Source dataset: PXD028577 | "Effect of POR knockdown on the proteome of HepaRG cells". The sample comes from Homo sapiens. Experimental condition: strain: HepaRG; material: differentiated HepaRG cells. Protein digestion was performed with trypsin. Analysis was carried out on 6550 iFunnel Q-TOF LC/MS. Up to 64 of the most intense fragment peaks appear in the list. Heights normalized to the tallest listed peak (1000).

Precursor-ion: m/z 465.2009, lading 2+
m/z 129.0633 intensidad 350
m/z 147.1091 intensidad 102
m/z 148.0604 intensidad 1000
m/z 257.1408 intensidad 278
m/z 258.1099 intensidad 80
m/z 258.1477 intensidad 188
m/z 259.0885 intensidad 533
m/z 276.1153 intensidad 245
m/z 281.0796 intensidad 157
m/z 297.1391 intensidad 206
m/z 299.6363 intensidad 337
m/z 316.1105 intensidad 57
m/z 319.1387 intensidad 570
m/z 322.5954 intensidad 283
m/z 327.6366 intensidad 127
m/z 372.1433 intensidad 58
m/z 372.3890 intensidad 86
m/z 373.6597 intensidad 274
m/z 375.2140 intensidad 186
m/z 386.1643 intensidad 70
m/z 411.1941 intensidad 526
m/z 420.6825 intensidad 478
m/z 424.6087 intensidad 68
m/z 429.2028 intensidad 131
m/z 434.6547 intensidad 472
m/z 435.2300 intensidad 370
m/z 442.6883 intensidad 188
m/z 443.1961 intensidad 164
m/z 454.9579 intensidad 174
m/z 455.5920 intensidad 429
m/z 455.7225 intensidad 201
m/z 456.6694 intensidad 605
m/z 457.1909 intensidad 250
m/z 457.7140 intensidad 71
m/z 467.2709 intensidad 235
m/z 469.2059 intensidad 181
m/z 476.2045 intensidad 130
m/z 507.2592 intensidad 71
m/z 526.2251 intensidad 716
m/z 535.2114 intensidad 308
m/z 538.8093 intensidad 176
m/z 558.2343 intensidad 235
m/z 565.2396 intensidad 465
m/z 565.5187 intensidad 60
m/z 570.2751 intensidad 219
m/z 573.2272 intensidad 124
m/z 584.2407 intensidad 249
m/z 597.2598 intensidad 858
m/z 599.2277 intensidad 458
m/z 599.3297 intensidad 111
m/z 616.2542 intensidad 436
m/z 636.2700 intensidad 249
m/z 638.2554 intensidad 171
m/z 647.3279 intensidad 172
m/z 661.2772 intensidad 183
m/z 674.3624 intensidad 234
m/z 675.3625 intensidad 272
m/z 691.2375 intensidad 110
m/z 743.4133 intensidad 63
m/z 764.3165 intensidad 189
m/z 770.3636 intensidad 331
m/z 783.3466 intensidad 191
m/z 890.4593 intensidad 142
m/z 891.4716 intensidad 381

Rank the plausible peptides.
QGGAPDAGQE, 99%

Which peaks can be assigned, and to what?
148.0604 → y1
258.1099 → y2-H2O
259.0885 → y2-NH3
276.1153 → y2
316.1105 → y3-NH3
386.1643 → y4-H2O
411.1941 → b5
526.2251 → b6
597.2598 → b7
599.2277 → y6-NH3
616.2542 → y6
636.2700 → b8-H2O

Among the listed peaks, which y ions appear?
y1, y2 and y6.

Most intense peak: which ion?
At m/z 148.0604: y1, corresponding to the last residue (E), charge 1+.

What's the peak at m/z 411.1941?
The peak at m/z 411.1941 comes from b5, that is, the first 5 residues (QGGAP), charge 1+.